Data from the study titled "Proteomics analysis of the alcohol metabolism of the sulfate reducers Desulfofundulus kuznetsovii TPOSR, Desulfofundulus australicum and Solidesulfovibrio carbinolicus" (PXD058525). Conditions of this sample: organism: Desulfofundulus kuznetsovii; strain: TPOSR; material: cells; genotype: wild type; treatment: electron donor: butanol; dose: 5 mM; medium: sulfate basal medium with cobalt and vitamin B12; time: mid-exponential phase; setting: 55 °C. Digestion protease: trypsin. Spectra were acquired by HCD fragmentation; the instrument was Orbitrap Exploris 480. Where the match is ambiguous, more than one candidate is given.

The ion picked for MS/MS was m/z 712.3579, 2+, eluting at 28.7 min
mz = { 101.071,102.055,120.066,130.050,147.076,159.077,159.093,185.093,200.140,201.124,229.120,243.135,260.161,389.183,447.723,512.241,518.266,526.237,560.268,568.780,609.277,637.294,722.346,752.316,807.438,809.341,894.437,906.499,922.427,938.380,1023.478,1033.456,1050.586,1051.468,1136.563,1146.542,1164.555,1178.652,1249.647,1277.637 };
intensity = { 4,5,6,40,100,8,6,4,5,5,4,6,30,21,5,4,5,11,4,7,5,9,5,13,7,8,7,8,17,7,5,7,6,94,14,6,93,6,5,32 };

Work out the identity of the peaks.
imm(Q) 101.071
imm(E) 102.055
y1-NH3 130.050
y1 147.076
a2 201.124
b2 229.120
y2-NH3 243.135
y2 260.161
b10++ 526.237
b6 637.294
b7 752.316
b8 809.341
a9 894.437
b9 922.427
a10 1023.478
b10-H2O 1033.456
b10 1051.468
a11 1136.563
b11-H2O 1146.542
b11 1164.555
a12 1249.647
b12 1277.637

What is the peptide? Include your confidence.
LDDVGHDGLELIQ (very strong, 99%)

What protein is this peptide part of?
Probable transaldolase (tal, A0A1M6KCQ2, Desulfofundulus thermosubterraneus), residues 133 to 145.